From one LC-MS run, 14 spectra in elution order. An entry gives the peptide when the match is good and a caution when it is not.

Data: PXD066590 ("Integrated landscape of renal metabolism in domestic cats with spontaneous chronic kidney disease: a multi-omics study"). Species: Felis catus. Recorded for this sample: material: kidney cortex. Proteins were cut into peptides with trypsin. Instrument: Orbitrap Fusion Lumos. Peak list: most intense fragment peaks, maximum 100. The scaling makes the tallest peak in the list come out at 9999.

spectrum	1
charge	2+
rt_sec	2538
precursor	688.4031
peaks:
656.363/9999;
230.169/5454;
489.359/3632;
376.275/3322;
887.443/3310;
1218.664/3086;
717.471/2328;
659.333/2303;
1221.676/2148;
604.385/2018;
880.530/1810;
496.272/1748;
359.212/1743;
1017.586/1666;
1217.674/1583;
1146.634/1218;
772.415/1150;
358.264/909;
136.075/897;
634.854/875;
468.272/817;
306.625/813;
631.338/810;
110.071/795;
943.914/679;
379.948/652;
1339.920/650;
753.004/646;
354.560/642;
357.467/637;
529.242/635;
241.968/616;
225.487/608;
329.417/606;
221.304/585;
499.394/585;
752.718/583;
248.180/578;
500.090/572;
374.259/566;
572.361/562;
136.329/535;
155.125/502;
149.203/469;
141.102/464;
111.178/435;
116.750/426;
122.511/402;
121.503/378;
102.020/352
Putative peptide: [TMT6plex]-Q[Deamidated]HYIDLK[TMT6plex]
Match confidence: high
Formula: C58[13C]8H104N12[15N]2O17
Theoretical neutral mass: 1374.7913 Da
Bond coverage: 6 of 6
Labelled peaks: tag ion (230.17) | y_2 (489.36) | y_1 (376.28) | b_5 (887.44) | y_4 (717.47) | b_3 (659.33) | y_3 (604.39) | y_5 (880.53) | b_2 (496.27) | b_1 (359.21) | y_6 (1017.59) | b_4 (772.42) | y_1-H2O (358.26) | immonium Y (136.08) | a_2 (468.27) | a_3 (631.34) | immonium H (110.07) | internal HYID (529.24)

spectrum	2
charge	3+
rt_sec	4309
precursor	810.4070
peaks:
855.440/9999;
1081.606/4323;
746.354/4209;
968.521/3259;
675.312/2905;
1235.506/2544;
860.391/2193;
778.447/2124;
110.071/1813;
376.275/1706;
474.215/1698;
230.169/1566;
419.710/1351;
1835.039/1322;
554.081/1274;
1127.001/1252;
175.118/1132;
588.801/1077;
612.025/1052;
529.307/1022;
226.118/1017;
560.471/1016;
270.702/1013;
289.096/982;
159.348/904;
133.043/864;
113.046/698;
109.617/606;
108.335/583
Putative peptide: [TMT6plex]-NTN[Deamidated]DANSC[Carbamidomethyl]QIIIPQNQVNR
Match confidence: low
Other candidates: [TMT6plex]-N[Deamidated]TNDANSC[Carbamidomethyl]QIIIPQNQVNR - low
Same sequence; the site is what is uncertain.
Labelled peaks for the first candidate: y_7 (855.44) | y_9 (1081.61) | b_5 (746.35) | y_8 (968.52) | b_4 (675.31) | b_9 (1235.51) | b_6 (860.39) | tag ion (230.17) | y_7-NH3++ (419.71) | y_1 (175.12) | internal PQ (226.12) | internal C[Carbamidomethyl]Q (289.10) | immonium C(cam) (133.04)

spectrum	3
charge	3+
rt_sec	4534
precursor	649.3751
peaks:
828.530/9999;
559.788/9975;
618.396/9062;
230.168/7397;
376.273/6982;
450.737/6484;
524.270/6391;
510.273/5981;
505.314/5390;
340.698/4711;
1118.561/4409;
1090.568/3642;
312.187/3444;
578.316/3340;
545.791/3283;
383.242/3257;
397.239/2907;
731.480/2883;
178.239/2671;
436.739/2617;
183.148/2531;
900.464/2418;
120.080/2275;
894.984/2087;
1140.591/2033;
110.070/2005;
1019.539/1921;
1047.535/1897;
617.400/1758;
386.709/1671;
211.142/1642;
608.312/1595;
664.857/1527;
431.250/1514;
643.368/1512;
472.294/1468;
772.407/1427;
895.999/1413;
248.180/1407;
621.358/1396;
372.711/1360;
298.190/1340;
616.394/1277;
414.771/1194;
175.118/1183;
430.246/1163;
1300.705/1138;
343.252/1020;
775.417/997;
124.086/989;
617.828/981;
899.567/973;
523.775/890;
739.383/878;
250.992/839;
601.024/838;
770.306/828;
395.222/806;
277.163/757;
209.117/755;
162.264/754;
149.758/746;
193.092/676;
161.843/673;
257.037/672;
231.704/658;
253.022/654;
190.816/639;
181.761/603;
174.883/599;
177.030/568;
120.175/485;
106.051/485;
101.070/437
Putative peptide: [TMT6plex]-RQ[Deamidated]QEQFAPILEK[TMT6plex]
Match confidence: low
Other candidates: [TMT6plex]-RQQ[Deamidated]EQFAPILEK[TMT6plex] - low
Same sequence; the site is what is uncertain.
Labelled peaks for the first candidate: y_5 (828.53) | b_7++ (559.79) | y_3 (618.40) | tag ion (230.17) | y_1 (376.27) | b_5++ (450.74) | b_6++ (524.27) | y_2 (505.31) | b_7 (1118.56) | a_7 (1090.57) | y_4 (731.48) | internal PI-CO (183.15) | b_5 (900.46) | immonium F (120.08) | a_6 (1019.54) | b_6 (1047.54) | b_4++ (386.71) | internal PI (211.14) | b_8++ (608.31) | b_9++ (664.86) | b_3 (643.37) | b_4 (772.41) | y_5++ (414.77) | y_6 (899.57) | immonium Q (101.07)

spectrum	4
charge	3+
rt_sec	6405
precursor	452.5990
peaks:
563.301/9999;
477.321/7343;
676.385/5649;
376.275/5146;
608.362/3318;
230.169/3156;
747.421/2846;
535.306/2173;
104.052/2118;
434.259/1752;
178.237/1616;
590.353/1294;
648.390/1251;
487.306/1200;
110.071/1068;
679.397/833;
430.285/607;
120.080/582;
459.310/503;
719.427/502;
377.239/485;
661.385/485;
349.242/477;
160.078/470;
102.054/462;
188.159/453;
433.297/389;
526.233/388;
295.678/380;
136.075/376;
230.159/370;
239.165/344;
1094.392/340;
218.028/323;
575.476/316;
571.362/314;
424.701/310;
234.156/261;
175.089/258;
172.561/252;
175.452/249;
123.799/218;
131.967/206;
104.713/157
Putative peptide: [TMT6plex]-FGELAMTK[TMT6plex] picked at isotope +1
Match confidence: high
Formula: C56[13C]8H105N11[15N]2O16S
Theoretical neutral mass: 1353.7732 Da
Bond coverage: 7 of 7
Labelled peaks: b_3 (563.30) | y_2 (477.32) | b_4 (676.39) | y_1 (376.28) | y_3 (608.36) | tag ion (230.17) | b_5 (747.42) | a_3 (535.31) | immonium M (104.05) | b_2 (434.26) | y_3-H2O (590.35) | a_4 (648.39) | y_4 (679.40) | immonium F (120.08) | y_2-H2O (459.31) | a_5 (719.43) | b_1 (377.24) | y_4-H2O (661.39) | a_1 (349.24) | immonium E (102.05) | y_3-H2O++ (295.68) | y_2-H2O++ (230.16) | y_2++ (239.17)

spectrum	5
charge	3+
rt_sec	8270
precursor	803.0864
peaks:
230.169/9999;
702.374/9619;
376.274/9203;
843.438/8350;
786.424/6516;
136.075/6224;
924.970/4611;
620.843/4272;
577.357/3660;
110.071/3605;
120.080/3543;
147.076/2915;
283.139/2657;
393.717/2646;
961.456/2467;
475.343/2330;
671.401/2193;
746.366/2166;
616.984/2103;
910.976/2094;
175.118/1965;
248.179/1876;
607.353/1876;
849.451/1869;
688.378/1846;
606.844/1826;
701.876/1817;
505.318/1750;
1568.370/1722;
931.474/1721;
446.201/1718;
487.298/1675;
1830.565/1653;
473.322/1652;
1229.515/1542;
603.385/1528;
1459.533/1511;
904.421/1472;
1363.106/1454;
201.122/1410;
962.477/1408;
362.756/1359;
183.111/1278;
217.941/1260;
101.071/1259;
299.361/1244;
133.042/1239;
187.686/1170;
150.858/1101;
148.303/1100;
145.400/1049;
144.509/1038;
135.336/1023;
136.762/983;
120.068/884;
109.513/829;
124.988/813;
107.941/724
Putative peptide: [TMT6plex]-GRLDN[Deamidated]GQVGLYPANYVEAIQ
Match confidence: medium
Labelled peaks: tag ion (230.17) | b_11++ (702.37) | b_5 (786.42) | immonium Y (136.08) | b_15++ (924.97) | b_10++ (620.84) | y_1 (147.08) | internal PAN (283.14) | b_5++ (393.72) | b_4 (671.40) | internal YPAN (446.20) | immonium Q (101.07)

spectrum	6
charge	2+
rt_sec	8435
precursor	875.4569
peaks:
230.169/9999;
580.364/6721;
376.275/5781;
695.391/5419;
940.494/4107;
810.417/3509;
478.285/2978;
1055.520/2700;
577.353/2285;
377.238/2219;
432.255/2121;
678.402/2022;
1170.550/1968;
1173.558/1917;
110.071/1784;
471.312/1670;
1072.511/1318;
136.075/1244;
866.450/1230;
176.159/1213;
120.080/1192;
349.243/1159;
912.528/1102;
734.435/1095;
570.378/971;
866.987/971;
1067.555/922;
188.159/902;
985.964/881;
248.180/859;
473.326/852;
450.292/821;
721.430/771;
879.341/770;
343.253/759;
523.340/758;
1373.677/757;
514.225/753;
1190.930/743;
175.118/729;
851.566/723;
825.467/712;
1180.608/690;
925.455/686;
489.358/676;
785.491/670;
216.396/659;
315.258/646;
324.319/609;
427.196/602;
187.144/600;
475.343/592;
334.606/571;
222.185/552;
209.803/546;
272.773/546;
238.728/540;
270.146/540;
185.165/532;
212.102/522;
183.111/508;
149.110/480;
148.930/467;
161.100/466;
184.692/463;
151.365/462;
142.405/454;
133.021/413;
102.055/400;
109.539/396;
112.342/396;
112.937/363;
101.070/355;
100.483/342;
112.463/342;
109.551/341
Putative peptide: [TMT6plex]-FTVTFDN[Deamidated]DGFK[TMT6plex]
Match confidence: high
Formula: C76[13C]8H122N14[15N]2O24
Theoretical neutral mass: 1748.9027 Da
Bond coverage: 10 of 10
Labelled peaks: tag ion (230.17) | y_3 (580.36) | y_1 (376.28) | y_4 (695.39) | b_6 (940.49) | y_5 (810.42) | b_2 (478.29) | b_7 (1055.52) | b_3 (577.35) | b_1 (377.24) | b_4 (678.40) | b_8 (1170.55) | y_8 (1173.56) | y_7 (1072.51) | precursor-H2O++ (866.45) | immonium F (120.08) | a_1 (349.24) | a_2 (450.29) | y_2 (523.34) | y_10 (1373.68) | b_5 (825.47)

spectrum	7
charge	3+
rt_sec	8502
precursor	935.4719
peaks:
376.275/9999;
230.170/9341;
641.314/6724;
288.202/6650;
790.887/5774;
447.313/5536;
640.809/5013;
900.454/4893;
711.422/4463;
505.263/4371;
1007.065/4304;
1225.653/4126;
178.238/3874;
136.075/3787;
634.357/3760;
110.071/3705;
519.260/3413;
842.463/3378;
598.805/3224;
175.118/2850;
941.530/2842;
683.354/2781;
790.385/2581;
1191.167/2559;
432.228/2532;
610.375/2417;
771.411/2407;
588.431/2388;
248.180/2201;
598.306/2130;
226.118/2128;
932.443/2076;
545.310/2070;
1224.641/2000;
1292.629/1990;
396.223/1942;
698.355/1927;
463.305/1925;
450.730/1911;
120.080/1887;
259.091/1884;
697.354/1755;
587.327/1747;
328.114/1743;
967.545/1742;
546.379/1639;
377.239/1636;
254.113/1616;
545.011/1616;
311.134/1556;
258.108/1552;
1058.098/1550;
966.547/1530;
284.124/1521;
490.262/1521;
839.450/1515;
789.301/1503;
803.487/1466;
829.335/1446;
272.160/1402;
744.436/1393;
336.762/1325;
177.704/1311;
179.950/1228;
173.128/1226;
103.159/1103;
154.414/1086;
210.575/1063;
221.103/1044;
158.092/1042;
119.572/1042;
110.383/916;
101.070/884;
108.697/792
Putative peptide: [TMT6plex]-FWAHEHWGLADPADVMTFSK[TMT6plex] picked at isotope +1
Match confidence: high
Formula: C126[13C]8H189N29[15N]2O33S
Theoretical neutral mass: 2802.3994 Da
Bond coverage: 14 of 19
Labelled peaks: y_1 (376.28) | tag ion (230.17) | b_8++ isotope (641.31) | b_11++ isotope (790.89) | b_8++ (640.81) | b_5 (900.45) | y_4 (711.42) | y_9 isotope (1225.65) | b_3 (634.36) | immonium H (110.07) | b_6++ (519.26) | y_5 (842.46) | y_6 (941.53) | b_11++ (790.39) | y_3 (610.38) | b_4 (771.41) | b_2-H2O (545.31) | y_9 (1224.64) | y_2 (463.31) | b_5++ (450.73) | immonium F (120.08) | b_9++ (697.35) | b_1 (377.24) | internal ADP (284.12)

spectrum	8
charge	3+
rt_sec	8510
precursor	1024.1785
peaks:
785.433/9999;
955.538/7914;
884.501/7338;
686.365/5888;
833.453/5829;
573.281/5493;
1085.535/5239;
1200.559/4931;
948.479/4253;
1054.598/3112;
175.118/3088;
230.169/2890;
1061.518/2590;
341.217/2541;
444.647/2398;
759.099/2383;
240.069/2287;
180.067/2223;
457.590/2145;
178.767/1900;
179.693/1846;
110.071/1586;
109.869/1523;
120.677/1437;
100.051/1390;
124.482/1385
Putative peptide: [TMT6plex]-NNDLVVAVN[Deamidated]GESVESLDHDSVVEMIR
Match confidence: fairly high
Formula: C126[13C]4H213N34[15N]O48S
Theoretical neutral mass: 3069.5127 Da
Bond coverage: 11 of 25
Labelled peaks: b_5 (785.43) | b_7 (955.54) | b_6 (884.50) | b_4 (686.37) | y_7 (833.45) | b_3 (573.28) | y_9 (1085.54) | y_10 (1200.56) | y_8 (948.48) | b_8 (1054.60) | y_1 (175.12) | tag ion (230.17) | immonium H (110.07)

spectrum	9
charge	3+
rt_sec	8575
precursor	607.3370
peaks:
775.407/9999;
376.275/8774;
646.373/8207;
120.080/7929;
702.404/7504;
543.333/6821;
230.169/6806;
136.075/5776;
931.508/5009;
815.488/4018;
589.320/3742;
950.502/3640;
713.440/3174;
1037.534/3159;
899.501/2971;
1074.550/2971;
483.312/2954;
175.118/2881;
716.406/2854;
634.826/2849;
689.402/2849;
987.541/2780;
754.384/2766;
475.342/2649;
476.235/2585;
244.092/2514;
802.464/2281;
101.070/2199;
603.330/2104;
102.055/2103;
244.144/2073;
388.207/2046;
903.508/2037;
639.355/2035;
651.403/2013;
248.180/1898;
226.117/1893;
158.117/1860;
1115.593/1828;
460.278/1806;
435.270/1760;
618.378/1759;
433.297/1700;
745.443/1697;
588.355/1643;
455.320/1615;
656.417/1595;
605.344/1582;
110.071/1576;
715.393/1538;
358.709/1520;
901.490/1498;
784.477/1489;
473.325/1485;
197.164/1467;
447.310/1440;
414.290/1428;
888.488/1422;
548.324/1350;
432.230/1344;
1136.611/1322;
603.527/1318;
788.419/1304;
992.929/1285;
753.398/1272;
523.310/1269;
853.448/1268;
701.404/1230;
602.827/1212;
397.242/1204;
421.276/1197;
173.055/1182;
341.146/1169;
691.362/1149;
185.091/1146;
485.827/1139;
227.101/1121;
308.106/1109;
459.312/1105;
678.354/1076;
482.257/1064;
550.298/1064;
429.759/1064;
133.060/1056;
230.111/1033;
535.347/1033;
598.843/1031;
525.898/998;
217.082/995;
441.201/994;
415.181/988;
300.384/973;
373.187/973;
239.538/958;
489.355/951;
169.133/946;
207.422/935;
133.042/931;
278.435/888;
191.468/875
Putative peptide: [TMT6plex]-GPVYVGELPQDFLR picked at isotope +1
Match confidence: high
Formula: C82[13C]4H132N19[15N]O23
Theoretical neutral mass: 1817.9879 Da
Bond coverage: 10 of 13
Labelled peaks: y_6 (775.41) | b_4 (646.37) | immonium F (120.08) | tag ion (230.17) | immonium Y (136.08) | b_7 (931.51) | y_9 (1074.55) | b_3 (483.31) | y_1 (175.12) | b_6 (802.46) | immonium Q (101.07) | immonium E (102.06) | y_6++ (388.21) | a_7 (903.51) | y_3 (435.27) | a_4 (618.38) | b_5 (745.44) | a_3 (455.32) | y_7 (888.49) | internal PQD (341.15) | y_5 (678.35) | y_4 (550.30)

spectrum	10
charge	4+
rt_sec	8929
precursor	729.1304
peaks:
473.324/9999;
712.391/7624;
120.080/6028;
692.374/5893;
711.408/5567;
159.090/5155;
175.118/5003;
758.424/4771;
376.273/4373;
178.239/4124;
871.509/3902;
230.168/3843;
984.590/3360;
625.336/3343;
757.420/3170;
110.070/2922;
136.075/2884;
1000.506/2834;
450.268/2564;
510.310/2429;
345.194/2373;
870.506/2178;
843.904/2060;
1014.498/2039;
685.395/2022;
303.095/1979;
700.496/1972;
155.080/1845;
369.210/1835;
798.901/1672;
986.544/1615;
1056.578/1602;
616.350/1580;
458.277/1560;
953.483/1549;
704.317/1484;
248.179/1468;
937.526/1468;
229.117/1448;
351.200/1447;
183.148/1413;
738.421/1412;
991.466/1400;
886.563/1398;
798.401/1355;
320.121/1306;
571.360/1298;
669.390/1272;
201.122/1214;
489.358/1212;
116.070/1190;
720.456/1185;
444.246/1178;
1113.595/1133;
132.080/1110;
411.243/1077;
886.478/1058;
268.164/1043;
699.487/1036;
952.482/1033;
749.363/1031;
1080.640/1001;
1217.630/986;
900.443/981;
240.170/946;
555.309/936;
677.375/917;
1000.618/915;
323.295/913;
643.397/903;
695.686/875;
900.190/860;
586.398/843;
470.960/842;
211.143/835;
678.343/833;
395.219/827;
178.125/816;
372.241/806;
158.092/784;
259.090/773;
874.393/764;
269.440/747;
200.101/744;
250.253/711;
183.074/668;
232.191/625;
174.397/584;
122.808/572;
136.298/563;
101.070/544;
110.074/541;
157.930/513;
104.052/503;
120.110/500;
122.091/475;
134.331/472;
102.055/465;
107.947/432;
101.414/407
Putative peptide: [TMT6plex]-AC[Carbamidomethyl]QDTSVIIHTAC[Carbamidomethyl]IIDFLDVVHR picked at isotope +1
Match confidence: high
Formula: C124[13C]4H207N34[15N]O38S2
Theoretical neutral mass: 2911.4887 Da
Bond coverage: 12 of 22
Labelled peaks: immonium F (120.08) | y_1 (175.12) | tag ion (230.17) | y_5 (625.34) | immonium H (110.07) | y_8 (1000.51) | y_4 (510.31) | b_13++ (843.90) | b_16++ (1014.50) | b_4 (704.32) | y_6 (738.42) | b_7 (991.47) | y_9 (1113.60) | y_3 (411.24) | b_9 (1217.63) | b_14++ (900.44) | y_1-NH3 (158.09) | b_6-H2O (874.39) | immonium Q (101.07)

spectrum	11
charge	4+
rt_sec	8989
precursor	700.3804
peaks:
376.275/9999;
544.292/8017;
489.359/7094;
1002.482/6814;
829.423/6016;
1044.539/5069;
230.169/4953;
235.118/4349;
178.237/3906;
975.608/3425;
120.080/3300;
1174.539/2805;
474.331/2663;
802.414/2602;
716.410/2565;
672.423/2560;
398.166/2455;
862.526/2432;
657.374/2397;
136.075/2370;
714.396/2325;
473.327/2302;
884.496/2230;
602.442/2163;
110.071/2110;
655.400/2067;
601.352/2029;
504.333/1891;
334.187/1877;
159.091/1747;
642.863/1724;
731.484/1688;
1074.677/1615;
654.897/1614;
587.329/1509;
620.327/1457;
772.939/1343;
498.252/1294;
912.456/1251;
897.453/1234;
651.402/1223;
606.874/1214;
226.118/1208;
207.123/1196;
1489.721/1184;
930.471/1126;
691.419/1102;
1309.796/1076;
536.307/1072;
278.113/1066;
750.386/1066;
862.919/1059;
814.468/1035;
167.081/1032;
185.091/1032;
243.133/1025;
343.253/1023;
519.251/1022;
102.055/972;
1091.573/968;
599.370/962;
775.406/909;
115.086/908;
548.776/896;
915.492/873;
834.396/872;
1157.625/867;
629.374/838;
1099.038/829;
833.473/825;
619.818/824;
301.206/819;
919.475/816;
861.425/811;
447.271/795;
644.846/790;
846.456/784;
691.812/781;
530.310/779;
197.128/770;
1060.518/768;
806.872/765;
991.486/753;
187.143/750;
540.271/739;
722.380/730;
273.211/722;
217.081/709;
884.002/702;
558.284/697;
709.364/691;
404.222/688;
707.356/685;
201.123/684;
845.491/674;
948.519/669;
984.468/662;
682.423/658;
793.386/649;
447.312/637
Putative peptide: [TMT6plex]-AQDLGDTTTLEDPHVIMEILK[TMT6plex] picked at isotope +1
Match confidence: high
Formula: C117[13C]8H207N27[15N]2O40S
Theoretical neutral mass: 2796.4985 Da
Bond coverage: 16 of 20
Labelled peaks: y_1 (376.28) | b_3 (544.29) | y_2 (489.36) | b_6 (829.42) | tag ion (230.17) | y_6 (975.61) | y_5 (862.53) | b_4 (657.37) | b_5 (714.40) | y_13++ isotope (884.50) | y_3 (602.44) | immonium H (110.07) | y_9++ isotope (655.40) | internal PHV (334.19) | y_4 (731.48) | y_7 (1074.68) | y_9++ (654.90) | b_7-H2O (912.46) | b_12 (1489.72) | b_7 (930.47) | immonium E (102.06) | y_12++ (833.47) | b_1 (301.21) | internal PHVI (447.27) | a_1 (273.21) | y_13++ (884.00) | internal PHVIME (707.36) | y_5-NH3 (845.49)

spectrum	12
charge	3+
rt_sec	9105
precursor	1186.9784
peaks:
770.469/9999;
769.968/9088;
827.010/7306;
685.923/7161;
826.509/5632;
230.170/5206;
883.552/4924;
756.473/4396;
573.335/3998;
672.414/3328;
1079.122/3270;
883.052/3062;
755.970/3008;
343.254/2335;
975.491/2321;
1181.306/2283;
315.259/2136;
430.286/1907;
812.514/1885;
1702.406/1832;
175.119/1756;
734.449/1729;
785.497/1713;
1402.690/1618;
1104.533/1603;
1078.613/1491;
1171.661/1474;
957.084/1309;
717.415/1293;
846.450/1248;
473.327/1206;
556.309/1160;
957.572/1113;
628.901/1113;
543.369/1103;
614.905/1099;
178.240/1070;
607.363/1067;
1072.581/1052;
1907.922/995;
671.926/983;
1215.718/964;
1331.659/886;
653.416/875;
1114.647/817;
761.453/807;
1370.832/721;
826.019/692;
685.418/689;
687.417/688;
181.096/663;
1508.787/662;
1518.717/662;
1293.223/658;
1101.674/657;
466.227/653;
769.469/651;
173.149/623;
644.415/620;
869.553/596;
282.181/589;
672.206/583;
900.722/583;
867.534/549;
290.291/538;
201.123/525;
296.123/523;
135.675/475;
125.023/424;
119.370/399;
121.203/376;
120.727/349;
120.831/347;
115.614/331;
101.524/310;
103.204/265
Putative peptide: no reliable match

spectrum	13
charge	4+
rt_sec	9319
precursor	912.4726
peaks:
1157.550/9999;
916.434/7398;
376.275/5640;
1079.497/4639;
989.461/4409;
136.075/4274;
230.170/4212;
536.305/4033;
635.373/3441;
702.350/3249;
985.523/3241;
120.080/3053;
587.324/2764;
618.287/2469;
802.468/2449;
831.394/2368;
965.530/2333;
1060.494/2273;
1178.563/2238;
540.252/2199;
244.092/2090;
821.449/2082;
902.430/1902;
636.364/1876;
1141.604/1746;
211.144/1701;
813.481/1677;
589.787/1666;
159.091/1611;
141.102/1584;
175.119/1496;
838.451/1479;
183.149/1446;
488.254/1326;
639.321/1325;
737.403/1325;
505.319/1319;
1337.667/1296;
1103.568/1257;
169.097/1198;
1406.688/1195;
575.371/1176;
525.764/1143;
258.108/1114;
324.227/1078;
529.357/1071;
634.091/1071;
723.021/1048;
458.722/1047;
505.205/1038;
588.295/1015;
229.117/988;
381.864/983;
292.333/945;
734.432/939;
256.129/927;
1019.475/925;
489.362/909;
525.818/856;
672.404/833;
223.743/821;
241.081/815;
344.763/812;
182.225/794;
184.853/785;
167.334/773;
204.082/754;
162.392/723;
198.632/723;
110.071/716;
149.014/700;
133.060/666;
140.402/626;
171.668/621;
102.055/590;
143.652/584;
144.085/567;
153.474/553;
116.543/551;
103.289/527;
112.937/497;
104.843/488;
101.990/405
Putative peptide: DQFNLISFSGDATQWK[TMT6plex]PLLVPASAEDVNQAR
Match confidence: fairly high
Formula: C160[13C]4H253N42[15N]O51
Theoretical neutral mass: 3645.8630 Da
Bond coverage: 12 of 30
Labelled peaks: y_11 (1157.55) | y_9 (989.46) | tag ion (230.17) | y_6 (702.35) | immonium F (120.08) | y_5 (587.32) | b_5 (618.29) | y_7 (831.39) | y_10 (1060.49) | b_2 (244.09) | y_8 (902.43) | immonium W (159.09) | y_1 (175.12) | y_4 (488.25) | internal PLL (324.23) | b_4 (505.21) | internal PAS (256.13) | internal QWK[TMT6plex] (672.40) | immonium E (102.06)

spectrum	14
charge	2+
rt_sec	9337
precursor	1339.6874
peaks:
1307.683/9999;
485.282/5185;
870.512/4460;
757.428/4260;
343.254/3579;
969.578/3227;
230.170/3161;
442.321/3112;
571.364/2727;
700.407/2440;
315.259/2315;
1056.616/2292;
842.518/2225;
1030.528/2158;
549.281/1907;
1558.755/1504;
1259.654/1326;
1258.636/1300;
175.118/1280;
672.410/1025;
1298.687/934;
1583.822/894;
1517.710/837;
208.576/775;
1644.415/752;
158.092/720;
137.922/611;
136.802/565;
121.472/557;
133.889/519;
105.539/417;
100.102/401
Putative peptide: [TMT6plex]-LVEEGIVSPSDLDLVMSDGLGM[Oxidation]R picked at isotope +1
Match confidence: fairly high
Formula: C111[13C]4H194N27[15N]O40S2
Theoretical neutral mass: 2676.3553 Da
Bond coverage: 11 of 22
Labelled peaks: y_5-CH4SO (485.28) | b_6 (870.51) | b_5 (757.43) | b_1 (343.25) | b_7 (969.58) | tag ion (230.17) | b_2 (442.32) | b_3 (571.36) | b_4 (700.41) | a_1 (315.26) | b_8 (1056.62) | a_6 (842.52) | y_10-CH4SO (1030.53) | y_5 (549.28) | y_12-CH4SO (1258.64) | y_1 (175.12) | a_4 (672.41) | b_13 (1583.82) | y_1-NH3 (158.09)